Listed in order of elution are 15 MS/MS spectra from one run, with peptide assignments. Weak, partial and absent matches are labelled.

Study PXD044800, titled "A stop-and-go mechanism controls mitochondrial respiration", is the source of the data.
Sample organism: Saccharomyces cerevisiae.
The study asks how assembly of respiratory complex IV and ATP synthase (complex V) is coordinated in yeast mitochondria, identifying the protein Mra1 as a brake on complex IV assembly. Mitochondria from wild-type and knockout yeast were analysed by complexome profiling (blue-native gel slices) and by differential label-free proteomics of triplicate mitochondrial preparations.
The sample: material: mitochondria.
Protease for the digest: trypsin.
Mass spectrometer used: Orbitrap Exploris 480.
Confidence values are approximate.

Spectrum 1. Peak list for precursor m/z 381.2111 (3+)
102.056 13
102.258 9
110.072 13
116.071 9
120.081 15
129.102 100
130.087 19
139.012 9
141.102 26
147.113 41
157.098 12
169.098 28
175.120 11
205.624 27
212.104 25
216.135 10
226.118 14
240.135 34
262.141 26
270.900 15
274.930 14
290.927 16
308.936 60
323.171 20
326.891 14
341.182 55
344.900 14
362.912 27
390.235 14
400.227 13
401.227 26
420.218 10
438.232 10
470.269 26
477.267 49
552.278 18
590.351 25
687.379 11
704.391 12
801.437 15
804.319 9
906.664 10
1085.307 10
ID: PAATPNLSKDK (99%)
Formula: C49H84N14O17
Intensity explained: 58%
Protein match: Protein MRH1 (MRH1, Q12117)
Taxon: Saccharomyces cerevisiae
Order not shown by the fragments: P1-A2
Fragment matches: y1-H2O+ = 129.102 | b4+ = 341.182 | y4+ = 477.267 | y1+ = 147.113 | b3+ = 240.135 | b2+ = 169.098 | a2+ = 141.102 | y7++ = 401.227 | y2+ = 262.141 | y5+ = 590.351 | int PN = 212.104 | b4-H2O+ = 323.171 | y1-NH3+ = 130.087 | b6+ = 552.278 | y3+ = 390.235 | y6+ = 704.391 | b5+ = 438.232 | int SK = 216.135

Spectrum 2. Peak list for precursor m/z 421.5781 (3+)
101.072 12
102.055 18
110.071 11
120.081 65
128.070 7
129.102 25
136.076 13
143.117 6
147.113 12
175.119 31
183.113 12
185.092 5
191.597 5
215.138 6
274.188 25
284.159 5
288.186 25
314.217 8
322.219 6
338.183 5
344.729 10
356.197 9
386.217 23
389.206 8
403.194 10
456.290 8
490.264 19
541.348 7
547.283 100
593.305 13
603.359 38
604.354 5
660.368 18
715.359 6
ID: KK(+57.02)AAFLGSEVR (70%)
Fragment matches: y5+ = 547.283 | imm. F = 120.081 | b5+ = 603.359 | y1+ = 175.119 | y2+ = 274.188 | y4+ = 490.264 | y6+ = 660.368 | imm. E = 102.055 | b2+ = 314.217 | b4+ = 456.290

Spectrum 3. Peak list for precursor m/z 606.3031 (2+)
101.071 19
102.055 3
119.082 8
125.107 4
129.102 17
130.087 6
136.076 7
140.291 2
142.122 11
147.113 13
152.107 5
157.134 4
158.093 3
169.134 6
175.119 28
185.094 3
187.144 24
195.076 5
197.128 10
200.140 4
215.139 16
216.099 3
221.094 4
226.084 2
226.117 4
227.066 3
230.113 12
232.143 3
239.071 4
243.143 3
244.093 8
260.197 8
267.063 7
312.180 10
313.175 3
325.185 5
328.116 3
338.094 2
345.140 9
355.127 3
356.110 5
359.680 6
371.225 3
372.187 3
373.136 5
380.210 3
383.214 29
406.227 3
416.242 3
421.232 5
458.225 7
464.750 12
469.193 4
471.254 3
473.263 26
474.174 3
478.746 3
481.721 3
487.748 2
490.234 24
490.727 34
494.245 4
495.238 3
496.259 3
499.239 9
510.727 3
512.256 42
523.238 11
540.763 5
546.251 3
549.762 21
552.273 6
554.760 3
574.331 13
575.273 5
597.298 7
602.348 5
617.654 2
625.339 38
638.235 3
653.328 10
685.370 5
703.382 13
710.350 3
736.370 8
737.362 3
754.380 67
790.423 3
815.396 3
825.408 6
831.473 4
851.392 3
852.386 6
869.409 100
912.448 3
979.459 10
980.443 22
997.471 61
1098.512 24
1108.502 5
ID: LTQDEIEAHR (99%)
Formula: C50H82N16O19
Intensity explained: 67%
Protein match: Respiratory supercomplex factor 2, mitochondrial (RCF2, P53721)
Taxon: Saccharomyces cerevisiae
Peptide ends: one end was not made by the enzyme
Order not shown by the fragments: none
Fragment matches: y7+ = 869.409 | y6+ = 754.380 | y8+ = 997.471 | y4+ = 512.256 | y5+ = 625.339 | y8-NH3++ = 490.727 | y3+ = 383.214 | y1+ = 175.119 | y9+ = 1098.512 | y8-H2O++ = 490.234 | a2+ = 187.144 | y8-NH3+ = 980.443 | y9++ = 549.762 | imm. Q = 101.071 | b2+ = 215.139 | int TQ = 230.113 | b2-H2O+ = 197.128 | y2+ = 312.180 | y8-H2O+ = 979.459 | int TQD = 345.140 | y8++ = 499.239 | y6-H2O+ = 736.370 | int QD = 244.093 | b4+ = 458.225 | prec-H2O++ = 597.298 | y7-NH3+ = 852.386 | int QDE = 373.136 | b3-H2O+ = 325.185 | y9-H2O++ = 540.763 | y4-H2O+ = 494.245 | y6-NH3+ = 737.362 | y7-H2O+ = 851.392 | int QDE-H2O = 355.127 | y1-NH3+ = 158.093 | y5++ = 313.175 | y4-NH3+ = 495.238 | int QD-CO = 216.099 | imm. E = 102.055

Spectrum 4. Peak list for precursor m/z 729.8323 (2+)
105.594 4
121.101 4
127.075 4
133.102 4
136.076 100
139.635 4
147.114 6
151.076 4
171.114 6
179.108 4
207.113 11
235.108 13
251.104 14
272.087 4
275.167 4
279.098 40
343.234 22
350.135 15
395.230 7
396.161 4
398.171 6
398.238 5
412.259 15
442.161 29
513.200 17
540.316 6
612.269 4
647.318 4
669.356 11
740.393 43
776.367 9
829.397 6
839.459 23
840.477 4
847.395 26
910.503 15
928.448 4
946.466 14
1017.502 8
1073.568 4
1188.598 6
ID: unknown

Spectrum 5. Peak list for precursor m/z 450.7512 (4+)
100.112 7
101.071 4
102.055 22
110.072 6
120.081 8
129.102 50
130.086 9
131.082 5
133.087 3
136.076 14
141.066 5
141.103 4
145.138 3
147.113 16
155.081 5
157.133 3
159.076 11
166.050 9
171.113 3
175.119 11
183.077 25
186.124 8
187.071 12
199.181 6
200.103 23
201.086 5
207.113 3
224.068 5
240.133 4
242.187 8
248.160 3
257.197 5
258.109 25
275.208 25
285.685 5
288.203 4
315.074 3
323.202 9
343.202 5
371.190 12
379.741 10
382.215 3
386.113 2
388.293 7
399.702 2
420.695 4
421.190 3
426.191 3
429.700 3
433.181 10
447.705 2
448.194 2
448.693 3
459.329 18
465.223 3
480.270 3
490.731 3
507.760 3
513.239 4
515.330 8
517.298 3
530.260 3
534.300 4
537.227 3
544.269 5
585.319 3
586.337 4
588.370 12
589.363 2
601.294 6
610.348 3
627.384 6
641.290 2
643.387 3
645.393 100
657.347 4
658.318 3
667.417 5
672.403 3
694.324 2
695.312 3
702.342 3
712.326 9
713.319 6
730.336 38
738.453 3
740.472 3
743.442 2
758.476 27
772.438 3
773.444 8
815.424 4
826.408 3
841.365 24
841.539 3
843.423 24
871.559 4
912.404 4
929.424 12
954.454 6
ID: AQGEAK(+57.02)SAELIGEAIKK (60%); alternatively AQGEAKSAE(+57.02)LIGEAIKK (5%)
Too few site-determining ions to place the modification firmly.
Fragment matches (best match): y6+ = 645.393 | y1-H2O+ = 129.102 | y7+ = 758.476 | b2-NH3+ = 183.077 | int GEA = 258.109 | y2+ = 275.208 | b2+ = 200.103 | imm. E = 102.055 | y4+ = 459.329 | y1+ = 147.113 | b9+ = 929.424 | int IGEA = 371.190 | y5+ = 588.370 | int GE = 187.071 | int SA = 159.076 | y7++ = 379.741 | b7-NH3+ = 712.326 | y6++ = 323.202 | y1-NH3+ = 130.086 | int IK = 242.187 | y3+ = 388.293 | y6-H2O+ = 627.384 | y5-H2O++ = 285.685 | y2-H2O+ = 257.197 | int SA-CO = 131.082 | int EA = 201.086 | int SA-H2O = 141.066 | y8+ = 871.559 | y15+++ = 534.300 | b9-NH3+ = 912.404 | imm. Q = 101.071 | y12++ = 672.403 | y7-H2O+ = 740.472 | int IG = 171.113 | b9++ = 465.223 | y14++ = 772.438

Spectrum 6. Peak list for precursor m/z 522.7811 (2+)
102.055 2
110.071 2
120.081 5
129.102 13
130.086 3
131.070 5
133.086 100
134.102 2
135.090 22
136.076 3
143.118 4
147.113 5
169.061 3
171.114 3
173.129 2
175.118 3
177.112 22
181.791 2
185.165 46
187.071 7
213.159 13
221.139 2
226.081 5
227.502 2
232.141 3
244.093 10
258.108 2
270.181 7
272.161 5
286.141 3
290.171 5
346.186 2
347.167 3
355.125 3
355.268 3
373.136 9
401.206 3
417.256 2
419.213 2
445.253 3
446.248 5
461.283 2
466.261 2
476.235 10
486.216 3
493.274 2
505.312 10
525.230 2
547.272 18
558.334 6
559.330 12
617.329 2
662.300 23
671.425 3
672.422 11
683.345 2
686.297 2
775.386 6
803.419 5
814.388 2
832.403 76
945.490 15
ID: VLGIDAGEE(+14.02)K (90%)
Formula: C45H77N11O17
Intensity explained: 52%
Protein match: Alcohol dehydrogenase 3, mitochondrial (ADH3, P07246)
Taxon: Saccharomyces cerevisiae
Order not shown by the fragments: none
Fragment matches: y8+ = 832.403 | a2+ = 185.165 | y6+ = 662.300 | y5+ = 547.272 | y9+ = 945.490 | b2+ = 213.159 | y1-H2O+ = 129.102 | int DAG = 244.093 | y4+ = 476.235 | int DAGE = 373.136 | b3+ = 270.181 | int DA = 187.071 | y7+ = 775.386 | y2+ = 290.171 | y2-H2O+ = 272.161 | y1+ = 147.113 | int LG-CO = 143.118 | y3-H2O+ = 401.206 | int LG = 171.114 | int GID = 286.141 | y1-NH3+ = 130.086 | int AGE = 258.108 | y8-H2O+ = 814.388 | imm. E = 102.055 | y3+ = 419.213

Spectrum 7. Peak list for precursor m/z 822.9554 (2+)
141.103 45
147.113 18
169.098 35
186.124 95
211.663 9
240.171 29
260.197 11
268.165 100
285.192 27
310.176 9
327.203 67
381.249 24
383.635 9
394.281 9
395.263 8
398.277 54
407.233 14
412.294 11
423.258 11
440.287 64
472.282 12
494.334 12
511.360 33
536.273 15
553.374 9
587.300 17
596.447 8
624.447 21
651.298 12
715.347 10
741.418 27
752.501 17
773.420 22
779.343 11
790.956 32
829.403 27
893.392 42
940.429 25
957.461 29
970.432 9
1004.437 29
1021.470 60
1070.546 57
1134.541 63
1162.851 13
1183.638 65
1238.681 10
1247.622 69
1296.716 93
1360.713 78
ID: VK(+57.02)LLIQNQDEM(+15.99)LK (70%)
Fragment matches: b2-NH3+ = 268.165 | y11-CH4SO+ = 1296.716 | y11+ = 1360.713 | y10+ = 1247.622 | y10-CH4SO+ = 1183.638 | y9+ = 1134.541 | y8+ = 1021.470 | y9-CH4SO+ = 1070.546 | b3+ = 398.277 | y7+ = 893.392 | b4+ = 511.360 | prec-CH4SO++ = 790.956 | y8-CH4SO+ = 957.461 | y8-NH3+ = 1004.437 | y12-CH4SO++ = 741.418 | b2+ = 285.192 | y7-CH4SO+ = 829.403 | b3-NH3+ = 381.249 | y12++ = 773.420 | b5+ = 624.447 | y1+ = 147.113 | b6+ = 752.501 | y5-CH4SO+ = 587.300 | y4+ = 536.273 | y3+ = 407.233 | y5+ = 651.298 | b4-NH3+ = 494.334 | int K(+57.02)LL = 412.294 | y2+ = 260.197 | b10+ = 1238.681 | a5+ = 596.447

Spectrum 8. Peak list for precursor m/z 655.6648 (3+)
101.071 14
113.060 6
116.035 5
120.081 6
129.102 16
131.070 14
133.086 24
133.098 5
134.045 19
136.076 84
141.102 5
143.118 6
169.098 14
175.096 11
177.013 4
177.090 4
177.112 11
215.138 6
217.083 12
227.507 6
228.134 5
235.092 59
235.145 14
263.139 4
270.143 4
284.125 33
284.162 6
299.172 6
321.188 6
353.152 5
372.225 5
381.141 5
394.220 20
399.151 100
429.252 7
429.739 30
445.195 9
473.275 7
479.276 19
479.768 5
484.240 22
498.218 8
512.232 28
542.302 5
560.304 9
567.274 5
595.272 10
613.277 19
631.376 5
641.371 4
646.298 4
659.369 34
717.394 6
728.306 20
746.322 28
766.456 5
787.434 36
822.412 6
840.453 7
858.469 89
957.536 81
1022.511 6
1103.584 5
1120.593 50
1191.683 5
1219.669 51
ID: KGSVTSVQAVYVPADDLTD (99%)
Formula: C85H137N21O32
Intensity explained: 79%
Protein match: ATP synthase subunit beta, mitochondrial (ATP2, P00830)
Taxon: Saccharomyces cerevisiae
Peptide ends: one end was not made by the enzyme
Order not shown by the fragments: K1-V4, P13-L17
Fragment matches: int PADD = 399.151 | b9+ = 858.469 | imm. Y = 136.076 | b10+ = 957.536 | y2+ = 235.092 | b12+ = 1219.669 | b11+ = 1120.593 | b8+ = 787.434 | b7+ = 659.369 | int PAD = 284.125 | b9++ = 429.739 | int PADDL = 512.232 | y7+ = 746.322 | y7-H2O+ = 728.306 | b8++ = 394.220 | b10++ = 479.276 | y1+ = 134.045 | b2-NH3+ = 169.098 | imm. Q = 101.071 | int VY-CO = 235.145 | y2-H2O+ = 217.083 | b6+ = 560.304 | y4-H2O+ = 445.195 | b9-H2O+ = 840.453 | b5+ = 473.275 | int VQA = 299.172 | int LT = 215.138 | b7-H2O++ = 321.188 | b5-H2O++ = 228.134 | b4+ = 372.225 | a7+ = 631.376 | b11-NH3+ = 1103.584 | y1-H2O+ = 116.035 | a12+ = 1191.683 | int VY = 263.139

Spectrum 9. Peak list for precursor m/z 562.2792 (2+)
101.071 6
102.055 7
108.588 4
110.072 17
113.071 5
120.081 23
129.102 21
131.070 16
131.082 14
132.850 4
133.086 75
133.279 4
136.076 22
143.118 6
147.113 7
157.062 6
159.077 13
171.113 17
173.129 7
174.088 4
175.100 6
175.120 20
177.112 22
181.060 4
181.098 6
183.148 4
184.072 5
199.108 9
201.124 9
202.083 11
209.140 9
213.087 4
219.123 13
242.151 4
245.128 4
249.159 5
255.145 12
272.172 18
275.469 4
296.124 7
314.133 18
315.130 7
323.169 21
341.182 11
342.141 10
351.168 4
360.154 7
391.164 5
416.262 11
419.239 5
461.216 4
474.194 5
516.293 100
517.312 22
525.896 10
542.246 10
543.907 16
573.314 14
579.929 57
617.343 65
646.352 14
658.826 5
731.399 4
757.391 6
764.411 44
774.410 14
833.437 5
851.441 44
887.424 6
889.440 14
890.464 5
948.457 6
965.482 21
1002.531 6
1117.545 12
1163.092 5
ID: ASNSFTPFPR (99%)
Formula: C51H74N14O15
Intensity explained: 38%
Protein match: Dihydrolipoyllysine-residue succinyltransferase component of 2-oxoglutarate dehydrogenase complex, mitochondrial (KGD2, P19262)
Taxon: Saccharomyces cerevisiae
Peptide ends: one end was not made by the enzyme
Order not shown by the fragments: A1-S2
Fragment matches: y4+ = 516.293 | y5+ = 617.343 | y6+ = 764.411 | y7+ = 851.441 | imm. F = 120.081 | y8+ = 965.482 | y1+ = 175.120 | y2+ = 272.172 | a2+ = 131.082 | b2+ = 159.077 | y2-NH3+ = 255.145 | b4-H2O+ = 342.141 | b4+ = 360.154 | y8-NH3+ = 948.457 | y7-H2O+ = 833.437 | y3+ = 419.239 | a3+ = 245.128

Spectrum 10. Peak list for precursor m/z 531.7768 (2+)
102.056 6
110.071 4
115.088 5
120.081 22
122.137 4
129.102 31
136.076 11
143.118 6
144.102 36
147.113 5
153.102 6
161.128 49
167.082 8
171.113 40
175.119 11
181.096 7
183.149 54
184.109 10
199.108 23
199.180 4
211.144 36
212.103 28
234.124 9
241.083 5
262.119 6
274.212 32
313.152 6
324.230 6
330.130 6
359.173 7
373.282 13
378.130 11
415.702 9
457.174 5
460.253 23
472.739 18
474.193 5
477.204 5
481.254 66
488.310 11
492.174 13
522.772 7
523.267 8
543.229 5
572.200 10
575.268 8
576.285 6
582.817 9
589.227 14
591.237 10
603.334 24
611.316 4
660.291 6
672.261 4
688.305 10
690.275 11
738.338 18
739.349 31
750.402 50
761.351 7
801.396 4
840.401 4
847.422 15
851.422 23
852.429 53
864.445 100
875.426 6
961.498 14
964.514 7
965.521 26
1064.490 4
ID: unknown

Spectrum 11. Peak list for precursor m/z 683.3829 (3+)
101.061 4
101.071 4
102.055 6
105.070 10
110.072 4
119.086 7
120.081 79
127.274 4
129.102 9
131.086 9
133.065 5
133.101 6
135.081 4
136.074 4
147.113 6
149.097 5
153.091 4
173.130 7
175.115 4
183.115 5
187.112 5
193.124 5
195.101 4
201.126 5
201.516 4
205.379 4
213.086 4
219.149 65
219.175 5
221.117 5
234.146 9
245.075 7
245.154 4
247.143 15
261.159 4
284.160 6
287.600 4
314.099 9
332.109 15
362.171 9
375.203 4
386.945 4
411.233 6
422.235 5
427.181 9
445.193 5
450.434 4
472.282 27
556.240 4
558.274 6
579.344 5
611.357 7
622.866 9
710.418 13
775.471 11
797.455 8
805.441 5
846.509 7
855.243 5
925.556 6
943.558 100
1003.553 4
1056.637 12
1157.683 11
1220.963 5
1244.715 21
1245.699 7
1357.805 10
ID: FVDESLLSTLPAGK(+57.02)SLVSK (70%)
Fragment matches: y9+ = 943.558 | imm. F = 120.081 | a2+ = 219.149 | y9++ = 472.282 | y12+ = 1244.715 | int DES = 332.109 | b2+ = 247.143 | y10+ = 1056.637 | y7+ = 775.471 | y11+ = 1157.683 | y13+ = 1357.805 | int DES-H2O = 314.099 | b3+ = 362.171 | y12++ = 622.866 | y2+ = 234.146 | y1-H2O+ = 129.102 | y8+ = 846.509 | int DE = 245.075 | int PAGK(+57.02) = 411.233 | y1+ = 147.113 | y9-H2O+ = 925.556 | imm. E = 102.055 | int DESL = 445.193 | y11++ = 579.344

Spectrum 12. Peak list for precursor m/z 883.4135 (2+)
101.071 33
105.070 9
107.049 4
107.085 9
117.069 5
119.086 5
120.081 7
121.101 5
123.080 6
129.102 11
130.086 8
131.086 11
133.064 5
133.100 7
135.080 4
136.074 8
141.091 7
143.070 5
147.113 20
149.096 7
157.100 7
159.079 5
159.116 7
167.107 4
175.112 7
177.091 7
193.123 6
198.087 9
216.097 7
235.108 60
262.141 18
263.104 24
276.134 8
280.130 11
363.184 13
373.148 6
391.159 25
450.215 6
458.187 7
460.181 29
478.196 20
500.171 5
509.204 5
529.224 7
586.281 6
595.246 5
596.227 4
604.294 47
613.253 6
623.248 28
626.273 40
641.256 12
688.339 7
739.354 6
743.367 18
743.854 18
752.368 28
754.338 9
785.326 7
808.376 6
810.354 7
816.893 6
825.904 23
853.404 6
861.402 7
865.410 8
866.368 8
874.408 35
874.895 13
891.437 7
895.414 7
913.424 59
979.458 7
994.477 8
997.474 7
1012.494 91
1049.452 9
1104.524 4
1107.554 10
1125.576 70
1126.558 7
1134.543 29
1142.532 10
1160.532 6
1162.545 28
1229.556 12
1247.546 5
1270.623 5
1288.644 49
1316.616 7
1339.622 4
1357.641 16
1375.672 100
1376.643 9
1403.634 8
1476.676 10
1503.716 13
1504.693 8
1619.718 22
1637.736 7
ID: none found

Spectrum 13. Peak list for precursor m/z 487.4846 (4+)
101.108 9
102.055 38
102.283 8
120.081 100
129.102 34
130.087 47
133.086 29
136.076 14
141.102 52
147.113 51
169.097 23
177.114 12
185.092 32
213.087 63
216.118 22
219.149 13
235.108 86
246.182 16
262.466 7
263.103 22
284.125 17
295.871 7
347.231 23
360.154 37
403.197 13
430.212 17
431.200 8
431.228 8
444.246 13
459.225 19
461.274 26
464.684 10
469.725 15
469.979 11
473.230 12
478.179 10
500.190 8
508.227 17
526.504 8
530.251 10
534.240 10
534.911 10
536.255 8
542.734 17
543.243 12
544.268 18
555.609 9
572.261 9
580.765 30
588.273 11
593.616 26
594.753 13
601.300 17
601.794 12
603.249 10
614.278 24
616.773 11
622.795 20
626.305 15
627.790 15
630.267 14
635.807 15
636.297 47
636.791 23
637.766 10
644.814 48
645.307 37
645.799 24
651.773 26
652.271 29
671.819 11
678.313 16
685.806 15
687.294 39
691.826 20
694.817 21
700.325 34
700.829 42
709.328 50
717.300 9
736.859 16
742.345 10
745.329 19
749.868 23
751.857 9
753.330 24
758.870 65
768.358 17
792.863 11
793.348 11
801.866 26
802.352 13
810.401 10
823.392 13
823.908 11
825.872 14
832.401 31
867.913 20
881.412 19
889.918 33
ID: none found

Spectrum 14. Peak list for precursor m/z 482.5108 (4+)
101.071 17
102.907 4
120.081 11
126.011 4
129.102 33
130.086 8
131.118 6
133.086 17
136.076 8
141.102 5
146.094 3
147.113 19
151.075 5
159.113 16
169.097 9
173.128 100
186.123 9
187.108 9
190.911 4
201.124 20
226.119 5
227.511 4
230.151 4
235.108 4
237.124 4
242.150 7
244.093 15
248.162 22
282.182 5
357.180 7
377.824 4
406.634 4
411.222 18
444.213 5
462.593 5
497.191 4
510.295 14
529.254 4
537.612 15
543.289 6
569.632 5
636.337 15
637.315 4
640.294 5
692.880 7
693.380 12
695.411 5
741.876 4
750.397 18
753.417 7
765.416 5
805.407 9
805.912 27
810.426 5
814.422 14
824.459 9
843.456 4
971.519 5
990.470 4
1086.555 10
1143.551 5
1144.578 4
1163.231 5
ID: VSLQDIK(+57.02)DFADKVYTK (70%)
Fragment matches: int SL-CO = 173.128 | y1-H2O+ = 129.102 | y13-NH3++ = 805.912 | y2+ = 248.162 | int SL = 201.124 | y1+ = 147.113 | y3+ = 411.222 | y12++ = 750.397 | imm. Q = 101.071 | a2+ = 159.113 | y10++ = 636.337 | int QD = 244.093 | y13++ = 814.422 | y4+ = 510.295 | y11++ isotope = 693.380 | imm. F = 120.081 | y9+ = 1086.555 | b2-H2O+ = 169.097 | b2+ = 187.108 | y13-H2O++ = 805.407 | y7+ = 824.459 | y1-NH3+ = 130.086 | imm. Y = 136.076 | y11++ = 692.880 | int LQ = 242.150 | int LQD = 357.180 | y6+ = 753.417 | y13+++ = 543.289 | b3-H2O+ = 282.182 | int SLQD = 444.213 | y8+ = 971.519 | y2-H2O+ = 230.151 | y12-NH3++ = 741.876

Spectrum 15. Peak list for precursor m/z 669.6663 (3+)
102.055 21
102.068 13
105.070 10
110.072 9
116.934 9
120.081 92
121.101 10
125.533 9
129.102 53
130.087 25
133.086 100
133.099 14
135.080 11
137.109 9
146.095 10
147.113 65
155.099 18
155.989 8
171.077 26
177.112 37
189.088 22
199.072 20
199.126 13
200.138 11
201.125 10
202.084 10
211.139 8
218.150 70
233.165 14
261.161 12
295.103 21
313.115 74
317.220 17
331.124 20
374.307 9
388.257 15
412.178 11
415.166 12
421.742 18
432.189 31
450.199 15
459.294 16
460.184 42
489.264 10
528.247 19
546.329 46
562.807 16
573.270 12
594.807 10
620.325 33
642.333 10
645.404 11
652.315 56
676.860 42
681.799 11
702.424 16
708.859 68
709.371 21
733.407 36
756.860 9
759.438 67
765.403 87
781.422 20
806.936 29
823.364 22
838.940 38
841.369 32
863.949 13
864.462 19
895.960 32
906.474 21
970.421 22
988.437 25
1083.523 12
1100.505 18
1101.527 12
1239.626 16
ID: ESNFLIDFLM(+15.99)GGVSAAVAK with a sodium ion in place of a proton (+21.982 Da); the site is not settled (90%)
Protein match: ADP,ATP carrier protein 2 (PET9, P18239)
Taxon: Saccharomyces cerevisiae
Fragment matches: imm. F = 120.081 | y15++ = 765.403 | b3-H2O+ = 313.115 | y2+ = 218.150 | y14++ = 708.859 | y9+ = 759.438 | y1+ = 147.113 | y13++ = 652.315 | y1-H2O+ = 129.102 | y6+ = 546.329 | y14-CH4SO++ = 676.860 | b4-H2O+ = 460.184 | y16++ = 838.940 | y15-CH4SO++ = 733.407 | y13-CH4SO++ = 620.325 | b7+ = 841.369 | y17++ = 895.960 | y16-CH4SO++ = 806.936 | y1-NH3+ = 130.087 | b8+ = 988.437 | a2+ = 189.088 | b8-H2O+ = 970.421 | b7-H2O+ = 823.364 | a1+ = 102.055 | y10+ = 906.474 | b2-H2O+ = 199.072 | b3+ = 331.124 | y3+ = 317.220 | y5+ = 459.294 | y8+ = 702.424 | y4+ = 388.257 | int FL-CO = 233.165 | b9-H2O+ = 1083.523 | b5-H2O+ = 573.270 | int FL = 261.161 | b9+ = 1101.527 | y2-H2O+ = 200.138 | y7+ = 645.404 | y2-NH3+ = 201.125 | int SN = 202.084